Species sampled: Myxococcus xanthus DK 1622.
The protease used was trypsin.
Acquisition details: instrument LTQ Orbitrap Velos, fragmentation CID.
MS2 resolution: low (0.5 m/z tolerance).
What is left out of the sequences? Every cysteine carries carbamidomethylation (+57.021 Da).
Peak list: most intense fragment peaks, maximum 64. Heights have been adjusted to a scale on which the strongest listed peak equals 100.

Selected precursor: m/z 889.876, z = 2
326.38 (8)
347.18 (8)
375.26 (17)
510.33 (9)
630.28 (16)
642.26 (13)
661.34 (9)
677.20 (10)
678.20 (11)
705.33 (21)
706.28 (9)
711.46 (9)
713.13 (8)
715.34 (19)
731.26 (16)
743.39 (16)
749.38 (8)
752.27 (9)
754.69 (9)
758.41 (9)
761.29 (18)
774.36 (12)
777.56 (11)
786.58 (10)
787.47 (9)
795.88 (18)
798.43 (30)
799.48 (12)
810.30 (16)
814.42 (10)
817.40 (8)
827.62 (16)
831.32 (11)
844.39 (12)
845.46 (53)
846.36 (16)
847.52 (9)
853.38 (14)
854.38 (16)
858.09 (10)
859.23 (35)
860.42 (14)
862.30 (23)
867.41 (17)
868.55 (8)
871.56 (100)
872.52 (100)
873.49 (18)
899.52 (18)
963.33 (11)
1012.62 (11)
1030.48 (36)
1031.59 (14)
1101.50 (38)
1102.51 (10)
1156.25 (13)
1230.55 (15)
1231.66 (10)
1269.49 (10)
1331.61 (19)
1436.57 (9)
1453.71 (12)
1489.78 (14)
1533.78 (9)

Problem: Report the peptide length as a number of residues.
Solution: The peptide is 16 residues long.

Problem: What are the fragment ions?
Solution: 347.18 is b3, 510.33 is y5, 678.20 is b6, 731.26 is b7-H2O, 749.38 is b7, 798.43 is y7, 799.48 is y7+i, 845.46 is b15^2, 862.30 is b8-H2O, 899.52 is y8, 963.33 is b9-H2O, 1030.48 is y9, 1031.59 is y9+i, 1101.50 is y10, 1102.51 is y10+i, 1230.55 is y11, 1231.66 is y11+i, 1269.49 is b11, 1331.61 is y12, 1436.57 is b13-NH3, 1453.71 is b13, 1489.78 is y14

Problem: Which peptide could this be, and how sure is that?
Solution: CEGTTEAMTCQALHVA
Match confidence: near certain

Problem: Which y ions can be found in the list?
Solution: y5, y7, y8, y9, y10, y11, y12 and y14.

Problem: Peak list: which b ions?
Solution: b3, b6, b7, b11, b13 and b15.

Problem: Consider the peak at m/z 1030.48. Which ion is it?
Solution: That's y9 at m/z 1030.48, in other words the last 9 residues (MTCQALHVA), charge 1+.